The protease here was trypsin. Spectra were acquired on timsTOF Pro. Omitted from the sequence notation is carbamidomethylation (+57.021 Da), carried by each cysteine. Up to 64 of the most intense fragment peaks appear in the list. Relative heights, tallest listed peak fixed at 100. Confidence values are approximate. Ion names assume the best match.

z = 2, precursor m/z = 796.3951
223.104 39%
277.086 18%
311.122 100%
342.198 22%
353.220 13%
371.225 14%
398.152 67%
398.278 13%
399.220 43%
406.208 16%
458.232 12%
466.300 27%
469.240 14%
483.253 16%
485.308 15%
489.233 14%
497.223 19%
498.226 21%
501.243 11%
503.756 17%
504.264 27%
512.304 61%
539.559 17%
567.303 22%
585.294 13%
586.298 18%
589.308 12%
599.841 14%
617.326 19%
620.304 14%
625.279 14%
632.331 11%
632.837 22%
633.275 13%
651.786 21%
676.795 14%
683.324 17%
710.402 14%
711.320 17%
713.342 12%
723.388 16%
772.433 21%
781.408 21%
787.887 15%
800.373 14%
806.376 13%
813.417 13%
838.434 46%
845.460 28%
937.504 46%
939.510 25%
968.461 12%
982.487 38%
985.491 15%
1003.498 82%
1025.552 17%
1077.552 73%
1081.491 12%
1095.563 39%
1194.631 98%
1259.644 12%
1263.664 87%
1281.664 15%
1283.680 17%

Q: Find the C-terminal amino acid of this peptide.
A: Glutamate [E].

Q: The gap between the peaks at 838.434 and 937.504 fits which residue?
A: Measured gap 99.070 versus residue mass 99.068: a match to valine (V).

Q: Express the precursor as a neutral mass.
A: Subtract 1.00728 from the m/z and multiply the result by 2: 1590.776 Da.

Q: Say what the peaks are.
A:
311.122,y2 +YE
398.152,y3 +S
497.223,y4 +V
342.198,b3 +IID
399.220,b4 +G
512.304,b5 +L
781.408,b8 +GPD
838.434,b9 +G
937.504,b10 +V
1095.563,b12 +SA
1194.631,b13 +V
1281.664,b14 +S
1077.552,b12-H2O
1263.664,b14-H2O
371.225,a4
787.887,parent-NH3++

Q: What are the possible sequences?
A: IIDGLGPDGVSAVSYE - high, 99%

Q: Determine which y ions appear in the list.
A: y2, y3 and y4.

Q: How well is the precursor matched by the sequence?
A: -1.3 ppm, based on a calculated m/z of 796.3961.

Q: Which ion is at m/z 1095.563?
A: It is b12 at m/z 1095.563: the first 12 residues (IIDGLGPDGVSA), charge 1+.

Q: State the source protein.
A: NADH-quinone oxidoreductase chain L (nuoL, A0A0H3C8S0), residues 635 to 650.